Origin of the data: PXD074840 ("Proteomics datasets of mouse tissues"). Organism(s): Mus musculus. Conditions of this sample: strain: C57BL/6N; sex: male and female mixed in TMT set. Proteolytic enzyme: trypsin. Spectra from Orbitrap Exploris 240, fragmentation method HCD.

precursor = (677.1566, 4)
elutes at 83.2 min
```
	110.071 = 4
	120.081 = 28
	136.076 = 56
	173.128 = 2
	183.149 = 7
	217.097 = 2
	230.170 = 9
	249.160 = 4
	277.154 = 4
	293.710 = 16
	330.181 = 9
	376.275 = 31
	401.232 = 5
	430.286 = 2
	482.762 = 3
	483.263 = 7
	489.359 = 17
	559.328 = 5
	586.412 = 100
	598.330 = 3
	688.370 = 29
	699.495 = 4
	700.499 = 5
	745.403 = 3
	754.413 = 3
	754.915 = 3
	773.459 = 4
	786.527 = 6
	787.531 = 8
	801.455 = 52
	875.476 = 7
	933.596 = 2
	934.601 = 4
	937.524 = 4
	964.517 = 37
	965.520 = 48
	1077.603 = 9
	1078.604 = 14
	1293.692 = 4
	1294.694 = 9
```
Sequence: (tmt)-ANK(tmt)EFGDSLSLEILQIIK(tmt) (60%) or something else (40%)
Neutral mass: 2704.597 Da
Assigned peaks:
y1: 376.275
Imm-F: 120.081
y2: 489.359
tag ion: 230.170
b12++: 875.476
b10++ isotope: 754.915
b10-H2O++: 745.403
b10++: 754.413